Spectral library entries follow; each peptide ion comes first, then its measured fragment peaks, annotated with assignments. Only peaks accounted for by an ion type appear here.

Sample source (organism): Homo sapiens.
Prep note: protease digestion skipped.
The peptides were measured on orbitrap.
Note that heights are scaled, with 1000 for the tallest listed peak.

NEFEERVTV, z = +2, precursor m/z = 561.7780
  84.045 : 92 E-H2O immonium
  87.056 : 130 a1
  102.056 : 131 E immonium
  118.087 : 154 y1
  120.081 : 602 F immonium
  216.098 : 394 a2
  219.134 : 113 y2
  226.083 : 156 b2-H2O
  244.094 : 277 b2
  391.162 : 94 b3
  474.304 : 84 y4
  603.350 : 215 y5
  714.381 : 55 y6-H2O
  732.389 : 449 y6
  879.459 : 1000 y7
Confidence in the match: near certain

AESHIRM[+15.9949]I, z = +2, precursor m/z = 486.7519
  84.045 : 55 E-H2O immonium
  86.097 : 119 L/I immonium
  102.056 : 116 E immonium
  110.072 : 165 H immonium
  132.102 : 25 y1
  173.093 : 438 a2
  201.087 : 331 b2
  288.119 : 39 b3
  371.241 : 134 y3-CH4SO
  377.705 : 28 y6-H2O^2
  397.184 : 71 a4
  407.168 : 38 b4-H2O
  419.234 : 63 y7-CH4SO^2
  425.179 : 82 b4
  435.237 : 160 y3
  451.234 : 29 y7^2
  484.325 : 219 y4-CH4SO
  510.268 : 25 a5
  538.265 : 21 b5
  548.325 : 183 y4
  621.385 : 400 y5-CH4SO
  685.384 : 325 y5
  708.417 : 1000 y6-CH4SO
  772.419 : 686 y6
  841.403 : 97 b7
  883.451 : 149 y7-H2O
  972.493 : 606 parent
Confidence in the match: near certain

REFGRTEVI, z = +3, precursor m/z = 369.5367
  86.097 : 272 L/I immonium
  132.102 : 122 y1
  286.152 : 12 b2
  429.715 : 18 b7-H2O^2
  430.208 : 21 b7-NH3^2
  646.343 : 35 b5
  719.395 : 38 a6
  747.393 : 53 b6
  848.439 : 336 a7
  876.429 : 1000 b7
  947.507 : 250 a8
  975.500 : 114 b8
Confidence in the match: near certain

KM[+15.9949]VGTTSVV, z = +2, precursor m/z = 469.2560
  72.082 : 1000 V immonium
  74.061 : 55 T immonium
  84.081 : 197 K-NH3 immonium
  118.087 : 301 y1
  141.066 : 22 int. GT-H2O
  159.077 : 55 int. GT
  159.113 : 25 int. SV-CO
  187.108 : 30 int. SV
  217.155 : 70 y2
  247.109 : 19 int. M[+15.9949]V
  276.136 : 12 b2
  352.176 : 75 b7-H2O^2
  533.277 : 22 b5
  616.311 : 42 b6-H2O
  634.322 : 36 b6
  657.352 : 66 b7-CH4SO
  703.345 : 360 b7-H2O
  721.353 : 265 b7
  756.425 : 44 b8-CH4SO
  802.410 : 38 b8-H2O
  820.421 : 83 b8
Confidence in the match: near certain